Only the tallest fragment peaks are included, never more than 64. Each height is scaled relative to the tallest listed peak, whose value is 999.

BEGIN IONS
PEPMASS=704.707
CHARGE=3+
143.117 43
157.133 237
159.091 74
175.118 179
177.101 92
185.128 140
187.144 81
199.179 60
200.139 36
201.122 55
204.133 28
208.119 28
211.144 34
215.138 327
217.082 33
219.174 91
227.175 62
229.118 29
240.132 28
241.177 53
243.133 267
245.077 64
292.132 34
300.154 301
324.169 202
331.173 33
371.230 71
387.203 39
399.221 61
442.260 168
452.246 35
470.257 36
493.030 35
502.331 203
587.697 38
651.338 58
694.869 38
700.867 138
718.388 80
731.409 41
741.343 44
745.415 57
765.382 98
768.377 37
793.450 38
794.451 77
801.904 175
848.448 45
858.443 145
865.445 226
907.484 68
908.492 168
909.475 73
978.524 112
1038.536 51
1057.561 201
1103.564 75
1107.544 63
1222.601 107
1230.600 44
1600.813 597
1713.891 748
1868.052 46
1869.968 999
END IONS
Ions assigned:
- 175.118: y(1)
- 502.331: y(4)
- 745.415: y(6)
- 908.492: y(7)
- 1230.600: y(9)
- 651.338: y(10)++
- 700.867: y(11)++
- 765.382: y(12)++
- 1600.813: y(13)
- 1713.891: y(14)
- 1869.968: y(16)
- 243.133: b(2)
- 300.154: b(3)
- 399.221: b(4)
- 848.448: y(14)-H2O++
- 793.450: b(8)-H2O
- 215.138: a(2)
- 371.230: a(4)
- 157.133: int. LA-CO
- 185.128: int. LA
- 199.179: int. LI-CO
- 201.122: int. EV-CO
- 217.082: int. DT
- 227.175: int. LI
- 229.118: int. EV
Sequences that fit: {"LEGVLAEVAQH(cam)YQDTLIR": 0.75}
Precursor neutral mass: 2111.099 Da

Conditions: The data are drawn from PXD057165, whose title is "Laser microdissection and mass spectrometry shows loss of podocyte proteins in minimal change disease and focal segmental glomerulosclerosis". organism=Homo sapiens. Recorded for this sample: material: kidney glomeruli (laser-microdissected, FFPE biopsy); clinical group: control (time zero kidney transplant). Digested with trypsin. Instrument = Q Exactive.